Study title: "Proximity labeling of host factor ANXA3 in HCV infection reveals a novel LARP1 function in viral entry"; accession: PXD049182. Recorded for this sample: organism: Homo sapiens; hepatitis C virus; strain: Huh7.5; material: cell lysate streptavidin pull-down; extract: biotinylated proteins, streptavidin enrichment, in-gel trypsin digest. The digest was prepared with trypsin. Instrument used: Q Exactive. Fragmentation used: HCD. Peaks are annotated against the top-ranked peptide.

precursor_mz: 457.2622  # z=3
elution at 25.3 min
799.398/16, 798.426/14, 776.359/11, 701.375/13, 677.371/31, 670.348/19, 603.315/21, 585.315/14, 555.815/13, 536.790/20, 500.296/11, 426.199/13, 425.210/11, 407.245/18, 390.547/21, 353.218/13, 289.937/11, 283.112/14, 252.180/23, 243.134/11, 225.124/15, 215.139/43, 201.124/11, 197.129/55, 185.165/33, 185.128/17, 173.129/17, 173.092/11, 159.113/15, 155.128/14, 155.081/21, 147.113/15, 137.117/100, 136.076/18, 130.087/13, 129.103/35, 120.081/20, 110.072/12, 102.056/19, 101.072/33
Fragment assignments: 155.128 y1+ | 252.180 y2+ | 677.371 y6+ | 407.245 y7++ | 500.296 y9++ | 243.134 b2+ | 137.117 y1-H2O+ | 555.815 y10-NH3++ | 225.124 b2-H2O+ | 102.056 a1+ | 215.139 a2+ | 426.199 int(PQEA) | 101.072 immonium Q
Hits:
1. ELQSVK[+8.0142]PQEAPK[+8.0142] 99%
Elemental formula: C47[13C]12H100N12[15N]4O20
Matched intensity: 41%
Bonds covered: 6 of 11
Source protein: G-patch domain and KOW motifs-containing protein (GPKOW, Q92917)
Observed mass: 1368.765 Da